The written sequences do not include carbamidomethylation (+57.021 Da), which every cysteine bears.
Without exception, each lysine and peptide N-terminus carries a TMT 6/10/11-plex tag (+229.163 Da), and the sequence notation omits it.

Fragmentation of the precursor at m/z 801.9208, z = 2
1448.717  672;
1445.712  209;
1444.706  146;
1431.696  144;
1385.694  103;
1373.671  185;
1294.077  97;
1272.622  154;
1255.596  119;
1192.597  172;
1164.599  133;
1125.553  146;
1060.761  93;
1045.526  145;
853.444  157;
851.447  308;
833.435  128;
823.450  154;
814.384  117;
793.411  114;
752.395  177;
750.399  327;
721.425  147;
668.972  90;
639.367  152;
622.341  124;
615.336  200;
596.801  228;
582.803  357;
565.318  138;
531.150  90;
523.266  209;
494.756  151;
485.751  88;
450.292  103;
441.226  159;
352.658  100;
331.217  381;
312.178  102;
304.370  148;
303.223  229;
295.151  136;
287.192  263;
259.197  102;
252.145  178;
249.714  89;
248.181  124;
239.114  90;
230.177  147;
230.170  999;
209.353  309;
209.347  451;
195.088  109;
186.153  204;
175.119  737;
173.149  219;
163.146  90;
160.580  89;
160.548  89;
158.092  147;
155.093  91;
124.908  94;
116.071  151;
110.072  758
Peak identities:
mz,ion
110.072,imm(H)
158.092,y1-NH3
175.119,y1
195.088,HG internal
230.170,whole tag
239.114,TH internal
295.151,y2-NH3
303.223,a1
312.178,y2
331.217,b1
441.226,HGFV internal
450.292,a2
485.751,b7-H2O 2+
494.756,b7 2+
523.266,b8 2+
565.318,b3
596.801,b9 2+
615.336,y5
622.341,b4
750.399,b5
752.395,y6
793.411,parent-NH3 2+
823.450,a6
833.435,b6-H2O
851.447,b6
853.444,y7
1045.526,b8
1125.553,y10
1164.599,a9
1192.597,b9
1255.596,y11-NH3
1272.622,y11
Candidate sequences:
* TFSGQTHGFVHR 99%
PTMs: only the fixed ones
Elemental formula: C69[13C]4H108N21[15N]O19
Error: +0.3 ppm
Bond coverage: 11 of 11
Organism: Homo sapiens

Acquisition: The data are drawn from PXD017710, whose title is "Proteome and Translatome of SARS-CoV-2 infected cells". organism=Homo sapiens. Sample details: run type: fraction series; material: cells; fraction: 8. The protein sample was treated with trypsin for digestion. Instrument: Q Exactive HF (fragmentation by HCD).